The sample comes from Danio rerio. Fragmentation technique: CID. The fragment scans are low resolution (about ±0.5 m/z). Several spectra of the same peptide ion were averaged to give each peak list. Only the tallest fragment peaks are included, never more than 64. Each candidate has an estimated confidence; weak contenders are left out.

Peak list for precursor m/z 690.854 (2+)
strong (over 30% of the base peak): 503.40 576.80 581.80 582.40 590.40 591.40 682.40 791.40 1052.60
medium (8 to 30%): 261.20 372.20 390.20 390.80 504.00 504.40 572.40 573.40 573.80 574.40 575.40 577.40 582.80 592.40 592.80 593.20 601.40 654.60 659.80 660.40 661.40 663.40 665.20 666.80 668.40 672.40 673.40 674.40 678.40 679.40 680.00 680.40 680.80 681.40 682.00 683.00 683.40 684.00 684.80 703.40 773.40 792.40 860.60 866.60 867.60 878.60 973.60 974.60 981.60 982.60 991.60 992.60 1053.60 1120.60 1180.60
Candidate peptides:
1) SIQADYLSIENK	0.99
PTMs: none; Monoisotopic mass: 1379.6933 Da; Explained intensity: 43%; Cleavages seen: 9 of 11; Residues whose order the peaks leave open: S1-I2, N11-K12
Fragment ions: 261.20 -> y2; 390.20 -> y3; 503.40 -> y4; 572.40 -> y5-18; 573.40 -> y5-17; 590.40 -> y5; 660.40 -> b6-18; 678.40 -> b6; 682.00 -> p-18^2; 703.40 -> y6; 773.40 -> b7-18; 791.40 -> b7; 792.40 -> b7 iso1; 866.60 -> y7; 867.60 -> y7 iso1; 878.60 -> b8; 973.60 -> b9-18; 981.60 -> y8; 982.60 -> y8 iso1; 991.60 -> b9; 1052.60 -> y9; 1053.60 -> y9 iso1; 1120.60 -> b10; 1180.60 -> y10